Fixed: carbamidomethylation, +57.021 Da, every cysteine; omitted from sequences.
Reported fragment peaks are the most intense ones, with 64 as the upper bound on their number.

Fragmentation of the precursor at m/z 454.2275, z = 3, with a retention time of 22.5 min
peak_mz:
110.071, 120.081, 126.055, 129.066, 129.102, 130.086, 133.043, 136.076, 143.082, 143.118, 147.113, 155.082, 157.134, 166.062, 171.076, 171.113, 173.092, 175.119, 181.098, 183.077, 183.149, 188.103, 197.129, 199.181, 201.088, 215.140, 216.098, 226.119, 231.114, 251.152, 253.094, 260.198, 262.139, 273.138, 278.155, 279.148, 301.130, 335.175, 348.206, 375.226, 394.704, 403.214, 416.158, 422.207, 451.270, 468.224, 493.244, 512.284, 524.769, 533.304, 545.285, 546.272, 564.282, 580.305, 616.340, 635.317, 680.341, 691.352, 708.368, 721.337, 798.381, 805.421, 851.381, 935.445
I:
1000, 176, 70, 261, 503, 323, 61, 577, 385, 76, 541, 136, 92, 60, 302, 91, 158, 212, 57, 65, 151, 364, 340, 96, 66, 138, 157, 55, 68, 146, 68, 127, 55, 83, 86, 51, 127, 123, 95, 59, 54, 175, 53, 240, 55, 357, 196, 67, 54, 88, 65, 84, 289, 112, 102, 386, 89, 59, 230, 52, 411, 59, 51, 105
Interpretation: NTPLHYAAASGMK - secure
PTMs: none | Error: +0.1 ppm | Explained intensity: 60% | Cleavages seen: 11 of 12 | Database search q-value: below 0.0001 | From protein: Ankyrin repeat and IBR domain-containing protein 1 (ANKIB1, Q9P2G1) | Position in protein: 146-158 | Order not fixed by the main ion series: N1-T2
Peak annotations:
110.071	immonium H
129.102	y1-H2O
130.086	y1-NH3
136.076	immonium Y
143.082	internal AA
147.113	y1
188.103	a2
216.098	b2
251.152	internal LH
278.155	y2
301.130	internal HY
335.175	y3
348.206	internal PLH
422.207	y4
468.224	y9²⁺
493.244	y5
524.769	y10²⁺
545.285	b5-H2O
546.272	b5-NH3
564.282	y6
635.317	y7
798.381	y8
935.445	y9

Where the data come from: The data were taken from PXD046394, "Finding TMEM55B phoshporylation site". This sample is of Homo sapiens origin. The proteins had been digested by trypsin. Instrument = Orbitrap Fusion Lumos; fragmentation = HCD.